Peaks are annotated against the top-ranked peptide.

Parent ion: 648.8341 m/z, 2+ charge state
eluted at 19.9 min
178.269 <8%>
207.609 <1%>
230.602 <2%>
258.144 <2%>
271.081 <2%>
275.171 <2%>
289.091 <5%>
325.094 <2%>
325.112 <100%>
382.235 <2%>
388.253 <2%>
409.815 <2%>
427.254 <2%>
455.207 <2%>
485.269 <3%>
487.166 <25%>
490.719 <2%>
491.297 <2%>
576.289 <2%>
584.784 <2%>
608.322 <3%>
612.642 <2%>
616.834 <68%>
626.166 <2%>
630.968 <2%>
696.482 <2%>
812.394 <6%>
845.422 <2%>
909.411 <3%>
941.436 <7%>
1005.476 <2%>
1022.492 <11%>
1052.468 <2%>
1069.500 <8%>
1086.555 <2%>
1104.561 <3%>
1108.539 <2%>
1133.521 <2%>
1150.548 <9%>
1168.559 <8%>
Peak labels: y2 (275.17) | y3 (388.25) | y6 (812.39) | y7 (941.44) | y8 (1069.50) | y9 (1168.56) | y9^2 (584.78) | b4 (485.27) | b7 (909.41) | b7^2 (455.21) | b8 (1022.49) | b9 (1150.55) | y2-17 (258.14) | y8-17 (1052.47) | y9-64 (1104.56) | b8-17 (1005.48) | b9-64 (1086.56) | b9-17 (1133.52) | precursor-64^2 (616.83)
Candidate: KVQEM[Oxidation]NYIQK (secure, 99%)
Modifications: oxidation on M5
Elemental formula: C56H93N15O18S
Calculated monoisotopic mass: 1295.6544 Da
Error: -0.6 ppm
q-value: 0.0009
Protein match: Long-chain-fatty-acid--CoA ligase 4 (ACSL4, O60488)
Residues: 388-397
Organism: Homo sapiens
Stretches of unproven order: M5-Y7

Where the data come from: Species sampled: Homo sapiens. Sample details: extract: HLA ligand immunoaffinity purification; method: Orbitrap Fusion Lumos DDA. The peptides were not produced by a protease digestion step. Fragmentation technique: CID.